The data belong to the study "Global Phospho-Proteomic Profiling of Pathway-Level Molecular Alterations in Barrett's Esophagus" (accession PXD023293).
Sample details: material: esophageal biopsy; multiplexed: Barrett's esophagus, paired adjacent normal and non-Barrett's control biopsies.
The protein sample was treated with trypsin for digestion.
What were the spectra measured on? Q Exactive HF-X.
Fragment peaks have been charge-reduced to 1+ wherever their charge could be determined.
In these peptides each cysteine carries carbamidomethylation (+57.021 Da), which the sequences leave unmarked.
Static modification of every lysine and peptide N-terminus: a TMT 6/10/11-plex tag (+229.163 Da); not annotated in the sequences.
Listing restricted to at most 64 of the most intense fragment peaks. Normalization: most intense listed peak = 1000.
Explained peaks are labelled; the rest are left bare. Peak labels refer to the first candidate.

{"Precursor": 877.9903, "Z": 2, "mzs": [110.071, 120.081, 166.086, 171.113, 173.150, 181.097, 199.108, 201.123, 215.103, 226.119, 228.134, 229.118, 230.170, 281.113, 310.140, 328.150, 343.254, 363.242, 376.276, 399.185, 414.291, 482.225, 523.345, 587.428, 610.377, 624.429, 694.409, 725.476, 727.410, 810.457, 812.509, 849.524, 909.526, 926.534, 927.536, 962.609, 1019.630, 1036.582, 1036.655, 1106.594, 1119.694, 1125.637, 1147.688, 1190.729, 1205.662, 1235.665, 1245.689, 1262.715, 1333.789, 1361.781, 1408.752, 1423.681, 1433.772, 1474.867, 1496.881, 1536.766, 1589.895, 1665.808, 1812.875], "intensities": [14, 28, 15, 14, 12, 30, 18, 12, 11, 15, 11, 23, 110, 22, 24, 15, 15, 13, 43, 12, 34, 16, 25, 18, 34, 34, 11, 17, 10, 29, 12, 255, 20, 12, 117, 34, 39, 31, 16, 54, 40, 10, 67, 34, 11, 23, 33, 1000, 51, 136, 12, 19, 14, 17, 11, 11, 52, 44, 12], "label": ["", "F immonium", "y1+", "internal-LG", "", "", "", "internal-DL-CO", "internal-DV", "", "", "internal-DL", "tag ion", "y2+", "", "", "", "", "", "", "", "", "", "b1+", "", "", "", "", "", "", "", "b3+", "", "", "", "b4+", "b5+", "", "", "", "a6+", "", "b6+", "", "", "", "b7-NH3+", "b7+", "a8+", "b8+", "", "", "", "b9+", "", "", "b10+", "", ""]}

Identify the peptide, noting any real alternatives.
1) KFDLGQDVIDF [very high, 99%]

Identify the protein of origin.
Rab GDP dissociation inhibitor alpha (GDI1, P31150), residues 174 to 184; the same sequence is also encoded elsewhere (other genes: 1).